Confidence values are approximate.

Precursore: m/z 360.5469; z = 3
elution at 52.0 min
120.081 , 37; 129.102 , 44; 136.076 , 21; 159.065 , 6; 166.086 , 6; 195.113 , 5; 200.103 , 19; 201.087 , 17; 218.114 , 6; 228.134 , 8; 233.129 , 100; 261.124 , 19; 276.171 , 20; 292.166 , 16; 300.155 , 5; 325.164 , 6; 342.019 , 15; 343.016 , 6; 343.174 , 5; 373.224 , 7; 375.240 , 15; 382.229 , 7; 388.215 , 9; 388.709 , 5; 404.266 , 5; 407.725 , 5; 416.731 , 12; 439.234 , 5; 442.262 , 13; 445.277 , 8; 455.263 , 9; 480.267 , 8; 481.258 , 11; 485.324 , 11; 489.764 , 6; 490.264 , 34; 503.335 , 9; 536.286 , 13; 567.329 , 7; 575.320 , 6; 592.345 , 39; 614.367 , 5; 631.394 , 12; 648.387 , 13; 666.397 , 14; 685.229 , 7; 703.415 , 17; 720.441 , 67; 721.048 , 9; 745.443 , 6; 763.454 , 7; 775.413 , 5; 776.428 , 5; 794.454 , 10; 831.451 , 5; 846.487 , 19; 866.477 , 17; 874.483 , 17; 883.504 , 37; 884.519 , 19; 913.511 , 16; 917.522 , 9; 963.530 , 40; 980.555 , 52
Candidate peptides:
1. VPYKFKVQA	99%
Chemical formula: C53H82N12O12; Calculated monoisotopic mass: 1078.6175 Da; Matched intensity: 62%; Bond coverage: 7 of 8; Source protein: Integrin beta-4 (ITGB4, P16144); Position in protein: 1710-1718; Neutral mass: 1078.619 Da; Stretches of unproven order: Q8-A9
Explained peaks: imm F = 120.081; imm Y = 136.076; y(2)-H2O = 200.103; y(2)-NH3 = 201.087; y(2) = 218.114; int. VQ = 228.134; int. PY-CO = 233.129; int. PY = 261.124; int. KF = 276.171; int. YK = 292.166; y(3)-NH3 = 300.155; b(6)-H2O++ = 373.224; int. FKV = 375.240; b(6)++ = 382.229; int. KFK = 404.266; int. YKF = 439.234; y(4) = 445.277; int. KFKV = 503.335; int. PYKF = 536.286; int. YKFK = 567.329; y(5)-NH3 = 575.320; y(5) = 592.345; y(6)-NH3 = 703.415; y(6) = 720.441; b(6)-H2O = 745.443; b(6) = 763.454; y(7)-NH3 = 866.477; y(7) = 883.504; y(8)-NH3 = 963.530; y(8) = 980.555

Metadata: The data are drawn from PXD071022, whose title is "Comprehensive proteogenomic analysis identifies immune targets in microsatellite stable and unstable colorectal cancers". The sample originates from Homo sapiens. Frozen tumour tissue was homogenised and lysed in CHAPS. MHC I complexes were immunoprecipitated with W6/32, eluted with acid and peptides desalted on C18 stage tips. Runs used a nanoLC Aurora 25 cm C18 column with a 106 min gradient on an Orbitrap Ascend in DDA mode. The sample: material: primary tumor tissue (colon); clinical group: colorectal adenocarcinoma; extract: HLA class I peptides (W6/32 immunoprecipitation). Data were acquired on peptides that had not been treated with a protease. Which instrument? Orbitrap Ascend.